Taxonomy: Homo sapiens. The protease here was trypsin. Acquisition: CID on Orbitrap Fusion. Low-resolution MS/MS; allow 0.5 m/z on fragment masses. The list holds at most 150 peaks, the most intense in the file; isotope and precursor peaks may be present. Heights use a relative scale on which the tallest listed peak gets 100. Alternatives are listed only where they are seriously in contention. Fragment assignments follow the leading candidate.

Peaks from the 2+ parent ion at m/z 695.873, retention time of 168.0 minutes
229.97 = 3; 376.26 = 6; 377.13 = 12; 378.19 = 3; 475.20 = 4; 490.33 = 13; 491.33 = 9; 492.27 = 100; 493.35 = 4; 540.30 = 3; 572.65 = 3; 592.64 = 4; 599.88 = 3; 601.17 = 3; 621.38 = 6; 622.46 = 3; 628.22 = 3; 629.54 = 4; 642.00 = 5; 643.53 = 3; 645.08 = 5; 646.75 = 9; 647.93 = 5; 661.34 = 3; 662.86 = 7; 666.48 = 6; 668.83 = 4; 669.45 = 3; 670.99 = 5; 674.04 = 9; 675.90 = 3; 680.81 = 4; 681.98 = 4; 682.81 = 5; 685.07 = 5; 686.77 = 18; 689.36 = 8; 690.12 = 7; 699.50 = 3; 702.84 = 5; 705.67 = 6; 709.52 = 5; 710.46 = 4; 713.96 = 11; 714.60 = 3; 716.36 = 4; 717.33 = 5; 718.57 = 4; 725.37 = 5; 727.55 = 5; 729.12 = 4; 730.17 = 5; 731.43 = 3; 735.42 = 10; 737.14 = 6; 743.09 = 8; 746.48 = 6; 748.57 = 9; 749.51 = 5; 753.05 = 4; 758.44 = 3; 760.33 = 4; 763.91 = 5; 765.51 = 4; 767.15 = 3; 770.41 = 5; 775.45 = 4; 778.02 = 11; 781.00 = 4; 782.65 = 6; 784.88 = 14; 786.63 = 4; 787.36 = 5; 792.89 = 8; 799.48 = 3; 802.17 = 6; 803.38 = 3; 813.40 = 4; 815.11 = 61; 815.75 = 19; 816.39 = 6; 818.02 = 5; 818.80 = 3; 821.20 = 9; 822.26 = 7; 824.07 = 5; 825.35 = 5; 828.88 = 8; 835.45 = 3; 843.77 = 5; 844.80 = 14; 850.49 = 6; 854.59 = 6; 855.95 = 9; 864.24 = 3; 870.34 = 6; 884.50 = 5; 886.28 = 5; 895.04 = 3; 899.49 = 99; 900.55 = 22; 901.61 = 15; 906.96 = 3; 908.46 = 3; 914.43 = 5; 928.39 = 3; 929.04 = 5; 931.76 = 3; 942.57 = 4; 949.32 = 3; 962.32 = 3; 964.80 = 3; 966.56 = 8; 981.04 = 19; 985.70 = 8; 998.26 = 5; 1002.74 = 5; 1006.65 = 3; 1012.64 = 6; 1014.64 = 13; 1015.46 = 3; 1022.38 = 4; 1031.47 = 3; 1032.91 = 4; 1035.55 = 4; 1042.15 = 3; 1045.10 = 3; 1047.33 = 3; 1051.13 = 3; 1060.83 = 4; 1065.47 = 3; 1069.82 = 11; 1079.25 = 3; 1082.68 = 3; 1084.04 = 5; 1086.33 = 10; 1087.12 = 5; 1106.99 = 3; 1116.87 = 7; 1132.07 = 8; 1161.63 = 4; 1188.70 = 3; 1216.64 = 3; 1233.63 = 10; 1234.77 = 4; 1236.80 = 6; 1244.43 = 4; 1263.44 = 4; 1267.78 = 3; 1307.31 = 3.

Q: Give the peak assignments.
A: 377.13 b1, 378.19 b1 iso1, 490.33 b2, 492.27 y4, 493.35 y4 iso1, 621.38 b3, 622.46 b3 iso1, 686.77 precursor-18^2, 770.41 y6, 899.49 b5, 900.55 b5 iso1, 1012.64 b6, 1014.64 y8, 1015.46 y8 iso1, 1069.82 b7, 1216.64 b8

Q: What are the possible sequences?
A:
#1 (tmt)-FLMYDLGFR: high